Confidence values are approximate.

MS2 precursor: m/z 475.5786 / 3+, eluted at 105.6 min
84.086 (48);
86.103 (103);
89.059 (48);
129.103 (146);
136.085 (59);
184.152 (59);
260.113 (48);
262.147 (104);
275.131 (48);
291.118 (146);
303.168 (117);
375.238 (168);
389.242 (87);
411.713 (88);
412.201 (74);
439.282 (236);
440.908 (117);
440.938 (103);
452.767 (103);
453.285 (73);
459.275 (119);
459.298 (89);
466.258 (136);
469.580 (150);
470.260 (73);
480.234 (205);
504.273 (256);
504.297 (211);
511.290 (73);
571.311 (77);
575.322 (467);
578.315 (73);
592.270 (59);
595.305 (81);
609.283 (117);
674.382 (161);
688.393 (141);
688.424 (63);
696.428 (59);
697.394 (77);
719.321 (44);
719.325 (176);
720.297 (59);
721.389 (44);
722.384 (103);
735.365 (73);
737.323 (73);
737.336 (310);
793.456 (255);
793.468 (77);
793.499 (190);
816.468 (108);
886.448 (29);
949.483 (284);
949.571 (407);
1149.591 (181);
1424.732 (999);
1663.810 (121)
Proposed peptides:
  ERH[+57.0215]EQIAEISR, probability 0.50
  [+57.0215]-ERHEQIAEISR, probability 0.10
  E[+57.0215]RHEQIAEISR, probability 0.10
Localization is not certain.
Measured neutral mass: 1423.714 Da
Marked peaks for the first candidate:
84.086 (48) "?";
86.103 (103) "?";
89.059 (48) "?";
129.103 (146) "?";
136.085 (59) "?";
184.152 (59) "?";
260.113 (48) "?";
262.147 (104) "y2";
275.131 (48) "?";
291.118 (146) "?";
303.168 (117) "?";
375.238 (168) "y3";
389.242 (87) "?";
411.713 (88) "?";
412.201 (74) "?";
439.282 (236) "?";
440.908 (117) "?";
440.938 (103) "?";
452.767 (103) "?";
453.285 (73) "?";
459.275 (119) "?";
459.298 (89) "?";
466.258 (136) "?";
469.580 (150) "p-H2O^3";
470.260 (73) "?";
480.234 (205) "b3";
504.273 (256) "y4";
504.297 (211) "?";
511.290 (73) "?";
571.311 (77) "?";
575.322 (467) "y5";
578.315 (73) "?";
592.270 (59) "?";
595.305 (81) "?";
609.283 (117) "b4";
674.382 (161) "?";
688.393 (141) "y6";
688.424 (63) "?";
696.428 (59) "?";
697.394 (77) "?";
719.321 (44) "b5-H2O";
719.325 (176) "?";
720.297 (59) "b5-NH3";
721.389 (44) "?";
722.384 (103) "?";
735.365 (73) "?";
737.323 (73) "?";
737.336 (310) "b5";
793.456 (255) "?";
793.468 (77) "?";
793.499 (190) "?";
816.468 (108) "y7";
886.448 (29) "?";
949.483 (284) "?";
949.571 (407) "?";
1149.591 (181) "?";
1424.732 (999) "p";
1663.810 (121) "?"

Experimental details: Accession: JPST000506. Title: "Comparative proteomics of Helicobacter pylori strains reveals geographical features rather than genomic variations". enzyme=trypsin.